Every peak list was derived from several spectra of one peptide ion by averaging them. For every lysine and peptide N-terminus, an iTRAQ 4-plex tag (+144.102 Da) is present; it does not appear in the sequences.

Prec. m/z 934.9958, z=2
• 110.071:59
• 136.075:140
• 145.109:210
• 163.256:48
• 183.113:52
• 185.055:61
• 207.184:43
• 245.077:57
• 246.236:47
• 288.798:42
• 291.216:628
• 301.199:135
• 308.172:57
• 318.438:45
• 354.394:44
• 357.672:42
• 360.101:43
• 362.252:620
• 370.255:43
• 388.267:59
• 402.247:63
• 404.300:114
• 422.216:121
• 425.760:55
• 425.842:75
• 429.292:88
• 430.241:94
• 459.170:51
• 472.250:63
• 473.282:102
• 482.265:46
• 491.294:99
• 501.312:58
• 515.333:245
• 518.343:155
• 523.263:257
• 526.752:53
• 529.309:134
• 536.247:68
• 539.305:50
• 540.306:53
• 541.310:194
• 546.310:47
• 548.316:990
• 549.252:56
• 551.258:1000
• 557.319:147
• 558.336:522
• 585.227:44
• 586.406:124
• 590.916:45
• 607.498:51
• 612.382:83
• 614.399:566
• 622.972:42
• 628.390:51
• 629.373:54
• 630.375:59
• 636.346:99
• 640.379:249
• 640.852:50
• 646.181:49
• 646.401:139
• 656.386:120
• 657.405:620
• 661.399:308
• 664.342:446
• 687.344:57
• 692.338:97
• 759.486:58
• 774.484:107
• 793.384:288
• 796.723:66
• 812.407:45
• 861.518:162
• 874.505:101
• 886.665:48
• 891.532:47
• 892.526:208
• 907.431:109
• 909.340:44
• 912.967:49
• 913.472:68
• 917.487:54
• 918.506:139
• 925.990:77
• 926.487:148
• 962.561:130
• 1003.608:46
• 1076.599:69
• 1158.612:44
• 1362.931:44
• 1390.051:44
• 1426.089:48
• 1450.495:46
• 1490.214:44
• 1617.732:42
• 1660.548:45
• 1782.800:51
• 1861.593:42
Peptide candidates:
1. YNEIENTSLIGEAK [high]
Formula: C76[13C]6H133N19[15N]2O28 | Backbone bonds with an ion: 13 of 13
Ion assignments: 291.22 [y1], 362.25 [y2], 491.29 [y3], 548.32 [y4], 661.40 [y5], 774.48 [y6], 861.52 [y7], 962.56 [y8], 1076.60 [y9], 308.17 [b1], 422.22 [b2], 551.26 [b3], 664.34 [b4], 793.38 [b5], 907.43 [b6], 473.28 [y3-18], 523.26 [a3], 636.35 [a4], 925.99 [precursor-18(2+)], 926.49 [precursor-17(2+)], 136.08 [Imm-Y], 145.11 [tag ion]

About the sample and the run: The sample under study is from Plasmodium falciparum. Fragmented by HCD.